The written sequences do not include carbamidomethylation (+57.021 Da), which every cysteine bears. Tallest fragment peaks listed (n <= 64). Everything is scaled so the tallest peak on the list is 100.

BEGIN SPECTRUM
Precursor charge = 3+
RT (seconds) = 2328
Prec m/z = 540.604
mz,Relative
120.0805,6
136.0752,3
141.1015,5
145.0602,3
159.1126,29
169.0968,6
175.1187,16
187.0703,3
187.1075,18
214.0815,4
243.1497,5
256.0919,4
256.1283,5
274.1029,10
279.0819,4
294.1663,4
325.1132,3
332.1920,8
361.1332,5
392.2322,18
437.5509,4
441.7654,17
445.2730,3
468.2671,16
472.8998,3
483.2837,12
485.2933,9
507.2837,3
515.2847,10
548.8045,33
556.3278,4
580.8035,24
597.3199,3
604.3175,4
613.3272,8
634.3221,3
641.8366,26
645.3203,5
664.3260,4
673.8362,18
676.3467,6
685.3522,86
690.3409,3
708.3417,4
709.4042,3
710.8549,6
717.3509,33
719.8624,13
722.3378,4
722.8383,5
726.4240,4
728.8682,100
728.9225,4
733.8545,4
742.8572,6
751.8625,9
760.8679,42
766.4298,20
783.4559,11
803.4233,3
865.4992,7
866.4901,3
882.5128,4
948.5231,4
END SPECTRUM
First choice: VSSGEMM[Oxidation]VGGLAPGRR - likely, 65%; or VSSGEM[Oxidation]MVGGLAPGRR - long shot, 30%
Localization is not certain.
Protein match: Glial fibrillary acidic protein (GFAP, P14136) | Protein positions: 15-30 | Neutral mass: 1618.790 Da
Assignments for the leading candidate: 175.1187 y1, 485.2933 y4, 243.1497 y4++, 556.3278 y5, 783.4559 y8, 392.2322 y8++, 441.7654 y9++, 515.2847 y10++, 580.8035 y11++, 645.3203 y12++, 673.8362 y13++, 717.3509 y14++, 760.8679 y15++, 187.1075 b2, 468.2671 y4-NH3, 709.4042 y7-NH3, 766.4298 y8-NH3, 865.4992 y9-NH3, 483.2837 y10-CH4SO++, 548.8045 y11-CH4SO++, 613.3272 y12-CH4SO++, 641.8366 y13-CH4SO++, 685.3522 y14-CH4SO++, 708.3417 y14-H2O++, 728.8682 y15-CH4SO++, 751.8625 y15-H2O++, 169.0968 b2-H2O, 256.1283 b3-H2O, 159.1126 a2, 145.0602 internal-SG, 187.0703 internal-GE, 256.0919 internal-SGE-H2O, 274.1029 internal-SGE, 279.0819 internal-MM[Oxidation], 361.1332 internal-SSGE

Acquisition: Organism(s): Homo sapiens. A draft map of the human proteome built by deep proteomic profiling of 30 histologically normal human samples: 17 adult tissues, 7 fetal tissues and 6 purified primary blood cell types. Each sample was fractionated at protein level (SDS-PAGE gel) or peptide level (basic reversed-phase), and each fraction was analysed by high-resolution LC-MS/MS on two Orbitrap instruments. Fragmentation mode: HCD.